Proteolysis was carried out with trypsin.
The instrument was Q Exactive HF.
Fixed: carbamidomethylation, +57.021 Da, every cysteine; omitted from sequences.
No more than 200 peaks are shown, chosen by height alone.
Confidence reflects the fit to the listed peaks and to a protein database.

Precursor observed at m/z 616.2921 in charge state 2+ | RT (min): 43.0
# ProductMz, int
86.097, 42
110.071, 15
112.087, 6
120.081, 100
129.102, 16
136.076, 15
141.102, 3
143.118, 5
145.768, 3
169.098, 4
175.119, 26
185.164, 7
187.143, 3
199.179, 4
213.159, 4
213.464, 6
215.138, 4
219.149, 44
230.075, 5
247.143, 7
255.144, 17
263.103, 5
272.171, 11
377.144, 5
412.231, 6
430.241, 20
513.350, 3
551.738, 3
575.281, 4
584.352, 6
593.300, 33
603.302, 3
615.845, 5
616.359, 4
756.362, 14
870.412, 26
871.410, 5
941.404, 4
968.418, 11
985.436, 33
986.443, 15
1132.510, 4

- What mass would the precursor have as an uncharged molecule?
  By the relation M = (m/z − 1.00728) × 2, M is 1230.570 Da.

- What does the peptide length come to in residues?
  The peptide has 10 residues.

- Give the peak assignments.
  y1 +R 175.119, y2 +P 272.171, y4 +GT 430.241, y5 +Y 593.300, y6 +Y 756.362, y7 +N 870.412, y8 +D 985.436, y9 +F 1132.510, b2 +VF 247.143, y2-NH3 255.144, y4-H2O 412.231, y8-NH3 968.418, a2 219.149, internal-DN 230.075, internal-FD 263.103, internal-FDN 377.144, R-NH3 immonium 112.087, F immonium 120.081, Y immonium 136.076, y7 M+1 871.410, y8 M+1 986.443

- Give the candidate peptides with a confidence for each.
  * VFDNYYGTPR (0.99)